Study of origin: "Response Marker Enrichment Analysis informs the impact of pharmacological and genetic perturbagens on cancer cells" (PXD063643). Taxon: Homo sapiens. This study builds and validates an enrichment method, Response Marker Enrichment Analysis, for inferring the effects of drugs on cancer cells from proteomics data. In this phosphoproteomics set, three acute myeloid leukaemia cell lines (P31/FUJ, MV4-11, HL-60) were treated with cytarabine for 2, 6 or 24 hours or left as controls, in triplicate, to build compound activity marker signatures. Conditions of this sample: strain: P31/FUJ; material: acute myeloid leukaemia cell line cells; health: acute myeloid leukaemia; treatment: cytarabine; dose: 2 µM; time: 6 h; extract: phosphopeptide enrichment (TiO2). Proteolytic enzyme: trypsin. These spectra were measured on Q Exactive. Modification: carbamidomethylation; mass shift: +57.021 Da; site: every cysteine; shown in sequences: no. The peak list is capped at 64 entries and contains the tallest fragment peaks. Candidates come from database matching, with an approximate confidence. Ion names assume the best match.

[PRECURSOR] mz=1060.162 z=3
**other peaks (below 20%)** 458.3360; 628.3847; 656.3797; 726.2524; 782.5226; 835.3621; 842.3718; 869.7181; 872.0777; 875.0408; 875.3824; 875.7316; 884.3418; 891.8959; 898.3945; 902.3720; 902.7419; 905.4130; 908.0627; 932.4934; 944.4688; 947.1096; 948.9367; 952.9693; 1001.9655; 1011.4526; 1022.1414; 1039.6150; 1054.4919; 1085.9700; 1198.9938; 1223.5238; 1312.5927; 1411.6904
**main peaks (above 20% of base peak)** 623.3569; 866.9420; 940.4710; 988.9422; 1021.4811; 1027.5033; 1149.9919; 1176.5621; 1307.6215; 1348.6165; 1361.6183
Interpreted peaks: 458.34: y4; 782.52: y7 +PQV; 1039.62: y9 +EQ; 1001.97: y17^2; 623.36: b5; 932.49: b8 +PPD; 1176.56: b10 +ED; 1348.62: b12 +GD; 884.34: b15^2 +HS[Phospho]D; 1198.99: b20^2; 866.94: y15-H3PO4^2; 952.97: y17-H3PO4^2; 835.36: b15-H3PO4^2; 1085.97: b19-H3PO4^2; 1149.99: b20-H3PO4^2; 1361.62: b24-H3PO4^2; 1027.50: p-H3PO4^3; 1054.49: p-NH3^3
Sequences that fit: {"RIQPQPPDEDGDHS[Phospho]DKEDEQPQVVVLK": 0.90}
Matched intensity: 53%; Cleavages seen: 8 of 26; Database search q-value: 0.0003; Residues whose order the peaks leave open: R1-Q5, P6-D8, E9-D10, G11-D12, H13-D15, K16-D18, E19-Q20, P21-V23, V24-K27